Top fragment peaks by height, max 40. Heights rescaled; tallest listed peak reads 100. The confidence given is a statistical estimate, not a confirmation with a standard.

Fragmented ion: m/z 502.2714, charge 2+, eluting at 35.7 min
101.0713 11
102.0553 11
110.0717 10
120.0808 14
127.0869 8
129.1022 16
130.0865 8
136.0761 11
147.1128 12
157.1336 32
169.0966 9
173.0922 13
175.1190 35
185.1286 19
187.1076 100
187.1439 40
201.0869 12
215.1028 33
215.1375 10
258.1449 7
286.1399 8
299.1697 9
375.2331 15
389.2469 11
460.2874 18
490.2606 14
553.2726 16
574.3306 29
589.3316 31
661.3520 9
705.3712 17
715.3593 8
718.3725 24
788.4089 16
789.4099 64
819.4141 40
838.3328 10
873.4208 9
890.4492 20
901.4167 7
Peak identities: 157.13 is a2, 175.12 is y1, 185.13 is b2, 299.17 is b3, 389.25 is y3, 460.29 is y4, 574.33 is y5, 705.37 is y6, 819.41 is y7, 873.42 is y8-NH3, 890.45 is y8
Candidate: LANMNATIR
Confidence: 0.99
Modified residues: none | Mass error: +0.2 ppm | Share of listed intensity explained: 31% | Backbone bonds with an ion: 7 of 8 | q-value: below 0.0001 | Source protein: Ferroportin (SLC40A1, Q9NP59) | Location: 170-178 | Species: Homo sapiens | Order not shown by the fragments: T7-I8

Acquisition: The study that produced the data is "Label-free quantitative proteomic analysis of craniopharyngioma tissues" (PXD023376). Organism(s): Homo sapiens. Conditions of this sample: material: tumor tissue; clinical group: adamantinomatous craniopharyngioma. Digested with trypsin. Spectra were acquired by HCD fragmentation; the instrument was Q Exactive Plus.